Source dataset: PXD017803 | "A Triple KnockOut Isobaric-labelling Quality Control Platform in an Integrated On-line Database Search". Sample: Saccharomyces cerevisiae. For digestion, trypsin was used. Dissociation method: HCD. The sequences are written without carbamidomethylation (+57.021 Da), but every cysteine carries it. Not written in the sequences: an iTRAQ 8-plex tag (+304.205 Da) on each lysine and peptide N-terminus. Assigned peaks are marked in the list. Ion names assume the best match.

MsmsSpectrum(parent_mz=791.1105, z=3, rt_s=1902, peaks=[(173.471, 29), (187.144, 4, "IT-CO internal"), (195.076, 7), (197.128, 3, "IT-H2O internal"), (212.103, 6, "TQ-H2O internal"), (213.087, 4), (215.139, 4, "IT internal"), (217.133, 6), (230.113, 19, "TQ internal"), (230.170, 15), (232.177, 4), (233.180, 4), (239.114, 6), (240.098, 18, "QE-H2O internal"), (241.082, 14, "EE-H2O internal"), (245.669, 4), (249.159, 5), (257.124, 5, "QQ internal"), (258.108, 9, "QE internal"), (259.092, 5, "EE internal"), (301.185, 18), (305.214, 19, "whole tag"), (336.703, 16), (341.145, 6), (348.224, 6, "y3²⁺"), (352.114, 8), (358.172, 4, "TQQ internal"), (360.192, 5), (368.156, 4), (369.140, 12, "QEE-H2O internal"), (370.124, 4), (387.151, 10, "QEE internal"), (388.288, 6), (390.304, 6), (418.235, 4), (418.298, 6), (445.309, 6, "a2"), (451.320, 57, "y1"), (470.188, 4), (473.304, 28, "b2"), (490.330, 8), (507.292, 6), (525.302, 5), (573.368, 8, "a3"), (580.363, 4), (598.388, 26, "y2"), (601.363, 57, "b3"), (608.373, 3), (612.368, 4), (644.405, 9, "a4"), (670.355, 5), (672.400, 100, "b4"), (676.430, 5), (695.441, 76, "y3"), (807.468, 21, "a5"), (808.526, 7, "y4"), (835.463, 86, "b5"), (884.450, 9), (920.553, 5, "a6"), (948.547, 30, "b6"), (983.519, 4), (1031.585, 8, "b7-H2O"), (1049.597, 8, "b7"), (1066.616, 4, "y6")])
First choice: PAQAYITQQEELPFK (confident, 99%)
Modified residues: only the fixed ones
Chemical formula: C95[13C]14H171N25[15N]2O31
Monoisotopic mass: 2370.3045 Da
Precursor error: +2.2 ppm
Intensity explained: 76%
Bond coverage: 11 of 14
Protein: Bifunctional purine biosynthesis protein ADE16 (ADE16, P54113)
Protein positions: 215-229
Order taken from the database: P1-A2